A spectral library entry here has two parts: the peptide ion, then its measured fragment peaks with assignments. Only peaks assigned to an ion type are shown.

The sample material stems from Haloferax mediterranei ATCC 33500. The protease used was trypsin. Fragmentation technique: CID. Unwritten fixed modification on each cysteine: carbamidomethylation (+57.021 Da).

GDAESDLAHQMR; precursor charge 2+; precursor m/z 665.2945
102.054	24	E immonium
175.120	100	y1
306.159	31	y2
373.137	22	b4
434.211	25	y3
534.745	32	y9-H2O++
554.241	38	y4-NH3
557.181	38	b6-H2O
571.276	33	y4
579.264	61	y10++
642.301	34	y5
755.389	45	y6
957.463	51	y8
ID confidence: high, 99%

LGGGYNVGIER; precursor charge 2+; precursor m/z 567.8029
72.081	100	V immonium
86.096	79	L/I immonium
136.075	29	Y immonium
304.160	27	y2
474.264	44	y4
545.239	17	b6-NH3
558.794	14	p-H2O++
573.330	52	y5
661.329	16	b7
687.371	24	y6
960.467	18	b10
964.477	23	y9
1021.517	21	y10
ID confidence: fairly high, 85%